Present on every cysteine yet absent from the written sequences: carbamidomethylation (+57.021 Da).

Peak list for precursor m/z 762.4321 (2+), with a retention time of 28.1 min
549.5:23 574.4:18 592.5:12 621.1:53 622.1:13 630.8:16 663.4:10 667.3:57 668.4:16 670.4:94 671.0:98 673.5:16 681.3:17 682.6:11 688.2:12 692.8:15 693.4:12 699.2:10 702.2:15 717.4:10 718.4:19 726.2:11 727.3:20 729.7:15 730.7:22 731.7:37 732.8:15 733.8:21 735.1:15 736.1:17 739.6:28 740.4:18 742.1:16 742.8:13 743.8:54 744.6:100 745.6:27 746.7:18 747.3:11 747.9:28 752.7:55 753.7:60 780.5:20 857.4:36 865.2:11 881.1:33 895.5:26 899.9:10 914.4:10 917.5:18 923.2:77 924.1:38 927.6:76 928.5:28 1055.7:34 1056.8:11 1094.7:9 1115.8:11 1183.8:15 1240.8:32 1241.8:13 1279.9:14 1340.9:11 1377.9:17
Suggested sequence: AIVGGAKFIGNSYVK
How sure: 0.99
Alternative assignments: none found
PTMs: none; Chemical formula: C71H114N18O19; Error: -0.7 ppm; Bonds covered: 9 of 14; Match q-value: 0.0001; Observed mass: 1522.850 Da; Residues whose order the peaks leave open: A1-I2, G5-A6, G10-S12, Y13-V14
Labelled peaks: y11++ or y5-H2O (592.5), y12++ (621.1), y6 (667.3), y6 iso1 (668.4), y13++ (670.4), b8 (744.6), b8 iso1 (745.6), p-H2O++ (753.7), y7 (780.5), b9 (857.4), y8 (927.6), y8 iso1 (928.5), y9 (1055.7), y9 iso1 (1056.8), b12 (1115.8), y11 (1183.8), y12 (1240.8), y12 iso1 (1241.8), b14 (1377.9)

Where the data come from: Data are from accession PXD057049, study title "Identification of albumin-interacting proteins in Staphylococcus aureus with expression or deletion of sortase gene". Species of origin: Staphylococcus aureus. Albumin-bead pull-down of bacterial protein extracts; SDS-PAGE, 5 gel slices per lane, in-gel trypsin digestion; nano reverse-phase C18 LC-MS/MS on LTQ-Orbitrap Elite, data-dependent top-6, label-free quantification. Sample details: genotype: wild type; treatment: albumin bait; extract: albumin pull-down. The digesting enzyme was trypsin. Recorded with CID fragmentation (instrument: LTQ Orbitrap Elite). Fragment masses are of low resolution, good to about 0.5 m/z.